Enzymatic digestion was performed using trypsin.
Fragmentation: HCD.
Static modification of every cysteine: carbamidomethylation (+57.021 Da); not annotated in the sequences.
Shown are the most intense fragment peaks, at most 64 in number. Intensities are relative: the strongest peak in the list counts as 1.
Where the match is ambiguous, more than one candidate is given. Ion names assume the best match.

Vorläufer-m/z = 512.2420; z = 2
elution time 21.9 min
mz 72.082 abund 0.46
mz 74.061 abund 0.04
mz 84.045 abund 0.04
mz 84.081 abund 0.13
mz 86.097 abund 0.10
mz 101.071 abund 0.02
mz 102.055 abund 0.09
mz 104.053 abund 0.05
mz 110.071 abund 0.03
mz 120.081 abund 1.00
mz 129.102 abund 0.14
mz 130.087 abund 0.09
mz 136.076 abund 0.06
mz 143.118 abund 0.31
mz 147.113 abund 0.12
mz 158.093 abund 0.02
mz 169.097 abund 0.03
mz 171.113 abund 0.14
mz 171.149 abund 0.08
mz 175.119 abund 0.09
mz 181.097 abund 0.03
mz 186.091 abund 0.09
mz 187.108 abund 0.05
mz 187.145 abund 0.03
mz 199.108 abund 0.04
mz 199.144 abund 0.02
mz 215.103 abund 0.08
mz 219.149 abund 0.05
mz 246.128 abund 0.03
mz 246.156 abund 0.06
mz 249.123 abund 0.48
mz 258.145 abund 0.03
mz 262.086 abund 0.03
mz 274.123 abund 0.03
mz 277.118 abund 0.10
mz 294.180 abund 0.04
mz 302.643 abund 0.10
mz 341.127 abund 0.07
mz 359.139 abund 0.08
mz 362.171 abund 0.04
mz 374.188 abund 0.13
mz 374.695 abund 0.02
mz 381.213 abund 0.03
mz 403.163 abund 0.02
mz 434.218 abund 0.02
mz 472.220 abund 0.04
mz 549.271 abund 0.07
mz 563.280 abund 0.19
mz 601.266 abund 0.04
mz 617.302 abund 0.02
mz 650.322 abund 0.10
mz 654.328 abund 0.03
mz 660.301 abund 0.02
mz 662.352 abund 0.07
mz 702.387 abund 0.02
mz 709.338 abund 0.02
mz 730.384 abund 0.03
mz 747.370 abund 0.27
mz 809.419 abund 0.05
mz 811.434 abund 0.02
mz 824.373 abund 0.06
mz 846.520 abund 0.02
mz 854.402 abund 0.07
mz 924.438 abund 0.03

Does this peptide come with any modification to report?
No modification to report.

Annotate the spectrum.
120.081 = Imm-F, 249.123 = a_2, 747.370 = y_6, 129.102 = y_1-H2O, 171.113 = internal-PT-CO, 374.188 = y_6++, 84.081 = Imm-K-NH3, 147.113 = y_1, 86.097 = Imm-L/I, 650.322 = y_5, 277.118 = b_2, 102.055 = Imm-E, 130.087 = y_1-NH3, 359.139 = internal-PTC, 341.127 = internal-PTC-H2O, 549.271 = y_4, 74.061 = Imm-T, 84.045 = Imm-E-H2O, 472.220 = internal-PTCL, 601.266 = internal-PTCLE, 199.108 = internal-PT, 181.097 = internal-PT-H2O, 262.086 = internal-TC, 274.123 = internal-CL, 258.145 = y_2-H2O, 246.128 = internal-CL-CO, 403.163 = internal-CLE

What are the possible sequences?
1. FEPTCLEK: 0.90